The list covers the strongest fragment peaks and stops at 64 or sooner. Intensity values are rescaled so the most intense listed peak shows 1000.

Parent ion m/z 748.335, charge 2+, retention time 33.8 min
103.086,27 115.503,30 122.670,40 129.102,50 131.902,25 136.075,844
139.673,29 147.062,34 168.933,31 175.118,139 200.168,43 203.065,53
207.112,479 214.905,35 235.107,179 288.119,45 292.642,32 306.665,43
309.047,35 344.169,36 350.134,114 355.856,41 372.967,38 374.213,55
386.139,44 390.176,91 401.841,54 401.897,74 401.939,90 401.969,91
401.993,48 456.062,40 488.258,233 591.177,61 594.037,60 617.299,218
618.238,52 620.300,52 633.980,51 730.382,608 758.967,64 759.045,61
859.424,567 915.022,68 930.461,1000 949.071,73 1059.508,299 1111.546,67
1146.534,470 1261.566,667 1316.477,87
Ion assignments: y1 +R 175.118, y3 +AQ 374.213, y4 +N 488.258, y5 +E 617.299, y6 +L 730.382, y7 +E 859.424, y8 +A 930.461, y9 +Q[Deamidated] 1059.508, y10 +S 1146.534, y11 +D 1261.566, b2 +YA 235.107, b3 +D 350.134, a2 207.112, internal DS 203.065, internal SQ[Deamidated]A 288.119, immonium Y 136.075
Sequence: YADSQ[Deamidated]AELENAQR - confident, 99%
Modifications: deamidation on Q5
Matched intensity: 77%
Neutral mass: 1494.655 Da
Order taken from the database: Y1-A2, A11-Q12

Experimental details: The specimen is from Schistosoma mansoni. Sample details: material: esophageal fragment of adult worm; time: adult, 45 days after mouse infection. Protease used: trypsin. Which instrument? Q Exactive HF.